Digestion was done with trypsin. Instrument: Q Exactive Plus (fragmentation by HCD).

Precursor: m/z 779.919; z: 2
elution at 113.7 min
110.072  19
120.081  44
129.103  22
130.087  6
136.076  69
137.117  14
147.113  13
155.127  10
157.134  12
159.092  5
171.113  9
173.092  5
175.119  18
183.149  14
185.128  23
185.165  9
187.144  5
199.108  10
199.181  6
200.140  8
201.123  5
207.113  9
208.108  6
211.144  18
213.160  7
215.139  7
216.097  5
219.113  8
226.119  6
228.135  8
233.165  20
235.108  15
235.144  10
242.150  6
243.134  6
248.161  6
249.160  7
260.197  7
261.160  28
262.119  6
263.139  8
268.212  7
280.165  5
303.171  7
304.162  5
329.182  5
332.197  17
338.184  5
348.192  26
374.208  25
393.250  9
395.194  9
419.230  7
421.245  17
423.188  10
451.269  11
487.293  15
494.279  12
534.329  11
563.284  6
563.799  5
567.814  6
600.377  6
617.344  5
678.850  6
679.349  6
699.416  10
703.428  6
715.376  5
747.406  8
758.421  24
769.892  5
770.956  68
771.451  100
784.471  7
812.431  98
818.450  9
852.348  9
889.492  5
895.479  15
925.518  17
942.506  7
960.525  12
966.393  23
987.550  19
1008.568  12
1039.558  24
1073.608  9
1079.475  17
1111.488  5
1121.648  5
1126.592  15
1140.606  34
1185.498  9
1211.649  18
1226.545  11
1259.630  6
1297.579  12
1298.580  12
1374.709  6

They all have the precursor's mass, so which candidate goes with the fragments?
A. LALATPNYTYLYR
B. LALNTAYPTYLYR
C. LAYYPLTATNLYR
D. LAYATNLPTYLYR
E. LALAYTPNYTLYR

The answer is D. Count the b and y ions that match: 6 for A, 8 for B, 7 for C, 14 for D and 6 for E.

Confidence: confident, 99%
Peak identities:
m/z 175.119: y1
m/z 338.184: y2
m/z 451.269: y3
m/z 715.376: y5
m/z 812.431: y6
m/z 925.518: y7
m/z 1039.558: y8
m/z 1140.606: y9
m/z 1211.649: y10
m/z 1374.709: y11
m/z 185.128: b2
m/z 348.192: b3
m/z 419.230: b4
m/z 747.406: b7
m/z 678.850: y11-H2O(2+)
m/z 679.349: y11-NH3(2+)
m/z 157.134: a2
m/z 329.182: int(TNL)
m/z 136.076: imm. Y